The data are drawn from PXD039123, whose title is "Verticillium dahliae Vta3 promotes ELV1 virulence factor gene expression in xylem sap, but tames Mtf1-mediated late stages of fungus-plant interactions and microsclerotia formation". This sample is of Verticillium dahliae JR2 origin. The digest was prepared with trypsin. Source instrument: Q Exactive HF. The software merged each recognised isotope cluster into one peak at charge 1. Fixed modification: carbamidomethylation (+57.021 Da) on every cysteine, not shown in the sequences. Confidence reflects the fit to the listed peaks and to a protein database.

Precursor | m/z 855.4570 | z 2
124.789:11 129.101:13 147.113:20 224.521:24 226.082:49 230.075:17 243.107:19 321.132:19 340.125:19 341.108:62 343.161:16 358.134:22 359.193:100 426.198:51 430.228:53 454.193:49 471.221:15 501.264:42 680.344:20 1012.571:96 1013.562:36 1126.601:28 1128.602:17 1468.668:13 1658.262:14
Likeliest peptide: QNDLLNPTSLLAAPDK, 99%
Modified residues: none | Formula: C74H124N20O26 | Theoretical neutral mass: 1708.8996 Da | Precursor mass error: -0.1 ppm | Explained intensity: 78% | Backbone bonds with an ion: 9 of 15 | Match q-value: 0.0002 | Protein: glutamine--fructose-6-phosphate transaminase (isomerizing) (BJF96_g2145, A0A2J8DGY3) | Location: 237-252 | Measured neutral mass: 1708.899 Da | Residues the ladder does not order: Q1-N2, P7-L11, P14-D15
Marked peaks: 147.113 (y1) | 359.193 (y3) | 430.228 (y4) | 501.264 (y5) | 1012.571 (y10) | 1126.601 (y11) | 243.107 (b2) | 358.134 (b3) | 471.221 (b4) | 129.101 (y1-H2O) | 226.082 (b2-NH3) | 340.125 (b3-H2O) | 341.108 (b3-NH3) | 454.193 (b4-NH3) | 680.344 (b6-H2O) | 230.075 (ND internal) | 343.161 (NDL internal)